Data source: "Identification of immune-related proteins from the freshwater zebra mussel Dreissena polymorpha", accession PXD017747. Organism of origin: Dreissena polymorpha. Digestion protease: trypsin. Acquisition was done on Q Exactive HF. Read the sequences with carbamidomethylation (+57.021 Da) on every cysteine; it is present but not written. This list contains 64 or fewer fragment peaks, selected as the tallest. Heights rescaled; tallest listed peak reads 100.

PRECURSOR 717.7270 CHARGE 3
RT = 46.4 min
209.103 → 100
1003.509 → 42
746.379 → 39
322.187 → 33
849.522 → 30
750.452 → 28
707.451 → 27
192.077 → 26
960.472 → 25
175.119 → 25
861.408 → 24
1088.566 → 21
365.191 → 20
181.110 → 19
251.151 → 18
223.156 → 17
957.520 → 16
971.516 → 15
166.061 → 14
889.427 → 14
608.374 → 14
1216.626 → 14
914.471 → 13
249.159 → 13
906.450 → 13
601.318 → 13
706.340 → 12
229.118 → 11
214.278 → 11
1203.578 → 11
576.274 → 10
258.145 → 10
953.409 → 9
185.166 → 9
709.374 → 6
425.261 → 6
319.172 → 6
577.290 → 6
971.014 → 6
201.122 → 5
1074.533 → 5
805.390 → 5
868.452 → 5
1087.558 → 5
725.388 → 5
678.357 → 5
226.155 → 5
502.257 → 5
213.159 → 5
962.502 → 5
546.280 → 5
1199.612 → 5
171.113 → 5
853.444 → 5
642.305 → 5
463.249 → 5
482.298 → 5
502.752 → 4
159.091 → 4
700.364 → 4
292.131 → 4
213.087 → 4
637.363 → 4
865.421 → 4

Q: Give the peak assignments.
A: {"y4": 463.25, "y5": 577.29, "y6": 706.34, "y7": 805.39, "y8": 906.45, "y9": 1003.51, "y9^2": 502.26, "y10": 1074.53, "y11": 1203.58, "b7": 637.36, "b8": 750.45, "b9": 849.52, "b9^2": 425.26, "y2-17": 258.15, "y8-17": 889.43, "int. PATLV": 482.30, "int. PKPATL": 608.37, "int. PTVENT": 642.31}

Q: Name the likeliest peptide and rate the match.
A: AAPKPATLVVEAPTVENTSQK
Estimated confidence: firm, 99%

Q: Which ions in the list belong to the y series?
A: y4, y5, y6, y7, y8, y9, y10 and y11.

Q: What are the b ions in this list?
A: b7, b8 and b9.

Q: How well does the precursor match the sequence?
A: The computed m/z is 717.7267; the error is therefore +0.4 ppm.

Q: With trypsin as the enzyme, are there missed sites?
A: None present.